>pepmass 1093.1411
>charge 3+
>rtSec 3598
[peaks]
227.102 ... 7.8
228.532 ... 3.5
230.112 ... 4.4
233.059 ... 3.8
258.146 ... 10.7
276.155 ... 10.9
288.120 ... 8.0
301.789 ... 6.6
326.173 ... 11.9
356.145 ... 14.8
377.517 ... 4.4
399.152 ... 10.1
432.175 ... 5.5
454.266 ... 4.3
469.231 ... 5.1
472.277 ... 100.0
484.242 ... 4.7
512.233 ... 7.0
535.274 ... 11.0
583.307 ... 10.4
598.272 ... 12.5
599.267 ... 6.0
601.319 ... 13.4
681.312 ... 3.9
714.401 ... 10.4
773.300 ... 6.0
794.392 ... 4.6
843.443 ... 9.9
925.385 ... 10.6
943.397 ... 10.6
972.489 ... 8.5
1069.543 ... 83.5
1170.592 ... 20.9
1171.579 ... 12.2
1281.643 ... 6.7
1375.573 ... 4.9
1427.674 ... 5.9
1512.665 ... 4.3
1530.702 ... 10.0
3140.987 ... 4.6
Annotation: 276.155 -> y2, 472.277 -> y4, 601.319 -> y5, 714.401 -> y6, 843.443 -> y7, 972.489 -> y8, 1069.543 -> y9, 535.274 -> y9^2, 1170.592 -> y10, 1427.674 -> y12, 288.120 -> b3, 773.300 -> b8, 1375.573 -> b14, 258.146 -> y2-H2O, 454.266 -> y4-H2O, 583.307 -> y5-H2O, 1281.643 -> y11-NH3, 943.397 -> y16-NH3^2, 227.102 -> int PE, 230.112 -> int QT, 326.173 -> int EPV, 356.145 -> int PEE, 399.152 -> int PDEG, 469.231 -> int PEEL, 512.233 -> int PDEGI, 598.272 -> int PEELE
Sequences that fit: {"SAESPDEGITTTEGEGEC[Carbamidomethyl]EQTPEELEPVEK": "90%"}
PTMs: carbamidomethylation on C18 | Chemical formula: C133H209N33O61S | Calculated mass: 3276.3987 Da | Matched intensity: 83% | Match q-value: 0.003 | Cleavage: one end was not made by the enzyme | Order not fixed by the main ion series: S1-E3, S4-G8, I9-G14, E15-C18, E19-Q20, P27-V28, E29-K30

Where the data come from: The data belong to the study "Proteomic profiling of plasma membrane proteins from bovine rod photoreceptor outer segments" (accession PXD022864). The study's record names Bos taurus and Mus musculus. The sample: material: retina serial section; section number: 6. Digestion enzyme: trypsin. Tandem mass spectra were obtained on Q Exactive HF by means of HCD fragmentation.